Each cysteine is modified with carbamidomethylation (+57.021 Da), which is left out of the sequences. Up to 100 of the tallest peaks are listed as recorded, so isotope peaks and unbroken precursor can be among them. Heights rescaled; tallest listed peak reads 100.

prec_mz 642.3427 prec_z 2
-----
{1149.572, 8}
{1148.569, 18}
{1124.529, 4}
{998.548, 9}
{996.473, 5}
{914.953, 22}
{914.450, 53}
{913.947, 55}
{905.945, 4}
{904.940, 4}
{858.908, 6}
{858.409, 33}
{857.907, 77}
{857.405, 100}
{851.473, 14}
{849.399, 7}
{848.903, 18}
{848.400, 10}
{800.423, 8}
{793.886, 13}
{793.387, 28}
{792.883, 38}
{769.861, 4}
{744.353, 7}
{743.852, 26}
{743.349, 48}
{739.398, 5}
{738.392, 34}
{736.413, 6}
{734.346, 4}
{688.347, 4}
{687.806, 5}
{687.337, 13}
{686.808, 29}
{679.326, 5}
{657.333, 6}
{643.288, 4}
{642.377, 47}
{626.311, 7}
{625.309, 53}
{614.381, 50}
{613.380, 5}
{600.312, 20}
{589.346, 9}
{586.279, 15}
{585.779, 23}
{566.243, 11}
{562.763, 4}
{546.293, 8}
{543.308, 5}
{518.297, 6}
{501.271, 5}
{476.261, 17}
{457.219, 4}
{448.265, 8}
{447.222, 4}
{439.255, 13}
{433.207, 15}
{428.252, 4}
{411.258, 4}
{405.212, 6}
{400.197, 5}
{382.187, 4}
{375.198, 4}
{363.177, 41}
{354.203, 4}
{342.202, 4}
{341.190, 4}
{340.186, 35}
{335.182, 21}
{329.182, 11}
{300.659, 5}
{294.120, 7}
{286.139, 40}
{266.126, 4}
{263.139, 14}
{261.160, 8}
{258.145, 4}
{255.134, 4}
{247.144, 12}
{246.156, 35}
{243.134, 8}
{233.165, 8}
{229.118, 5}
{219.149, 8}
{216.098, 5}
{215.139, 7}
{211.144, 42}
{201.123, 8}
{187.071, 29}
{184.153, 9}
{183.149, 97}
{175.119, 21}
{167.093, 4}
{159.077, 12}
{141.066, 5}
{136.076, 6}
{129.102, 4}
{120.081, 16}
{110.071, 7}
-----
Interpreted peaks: 110.071: Imm-H, 120.081: Imm-F, 159.077: a2, 187.071: b2, 258.145: a3, 263.139: y2, 286.139: b3, 382.187: y3-18, 400.197: y3, 405.212: a4, 433.207: b4, 457.219: y4, 518.297: a5, 546.293: b5, 625.309: y6, 626.311: y6 M+1, 738.392: y7, 739.398: y7 M+1, 851.473: y8, 998.548: y9
Peptide call: GEVFILPAGHPF (prob. 99%)
PTMs: none | Theoretical neutral mass: 1282.6710 Da | Error: -0.1 ppm | Intensity explained: 18% | Bond coverage: 8 of 11 | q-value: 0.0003 | Observed mass: 1282.671 Da | Cleavage: one end was not made by the enzyme | Order taken from the database: G1-E2, P7-A8, P11-F12

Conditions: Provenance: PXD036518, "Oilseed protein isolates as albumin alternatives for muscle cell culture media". Conditions of this sample: organism: Brassica napus; material: rapeseed protein isolate; extract: alkaline extraction, acid precipitation, soluble at pH 7.2, ultrafiltration 3 kDa. Protein cleavage by trypsin. Setup: Orbitrap Exploris 480, HCD.